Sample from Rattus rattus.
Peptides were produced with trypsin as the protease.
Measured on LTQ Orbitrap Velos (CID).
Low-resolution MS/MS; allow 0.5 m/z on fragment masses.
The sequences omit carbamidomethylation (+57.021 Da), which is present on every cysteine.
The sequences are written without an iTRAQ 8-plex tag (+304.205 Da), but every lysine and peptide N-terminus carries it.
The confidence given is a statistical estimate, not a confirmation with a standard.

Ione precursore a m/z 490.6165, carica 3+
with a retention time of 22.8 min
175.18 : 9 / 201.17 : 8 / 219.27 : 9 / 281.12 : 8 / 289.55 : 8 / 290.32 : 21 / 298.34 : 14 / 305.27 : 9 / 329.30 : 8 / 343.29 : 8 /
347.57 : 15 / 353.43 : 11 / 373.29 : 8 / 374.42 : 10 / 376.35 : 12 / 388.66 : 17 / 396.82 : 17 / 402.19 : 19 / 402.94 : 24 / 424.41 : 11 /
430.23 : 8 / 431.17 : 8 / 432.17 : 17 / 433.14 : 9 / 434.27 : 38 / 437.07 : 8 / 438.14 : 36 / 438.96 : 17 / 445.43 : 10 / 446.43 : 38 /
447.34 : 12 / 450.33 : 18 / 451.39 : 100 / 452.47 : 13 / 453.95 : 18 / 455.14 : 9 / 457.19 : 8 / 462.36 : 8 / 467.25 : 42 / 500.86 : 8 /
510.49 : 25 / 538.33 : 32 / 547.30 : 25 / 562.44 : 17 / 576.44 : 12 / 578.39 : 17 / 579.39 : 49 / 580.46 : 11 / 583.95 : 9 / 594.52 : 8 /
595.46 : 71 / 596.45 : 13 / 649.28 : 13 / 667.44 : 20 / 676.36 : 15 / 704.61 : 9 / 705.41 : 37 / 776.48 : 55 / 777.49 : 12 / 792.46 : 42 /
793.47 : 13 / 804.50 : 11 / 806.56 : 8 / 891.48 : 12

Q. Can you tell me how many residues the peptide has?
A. 8 amino acid residues.

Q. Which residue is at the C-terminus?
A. Lysine (K).

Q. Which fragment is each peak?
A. 451.39 is y1; 776.48 is b5; 579.39 is y2; 446.43 is b6²⁺; 510.49 is b7²⁺; 290.32 is y2²⁺; 388.66 is b5²⁺; 452.47 is y1 iso1; 777.49 is b5 iso1; 576.44 is b3; 891.48 is b6; 376.35 is b1; 580.46 is y2 iso1

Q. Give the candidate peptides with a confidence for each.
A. AAESIDQK, fairly high; or ELEQSQK, very low
More than one sequence is compatible with the scan.

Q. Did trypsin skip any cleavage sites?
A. The peptide contains none.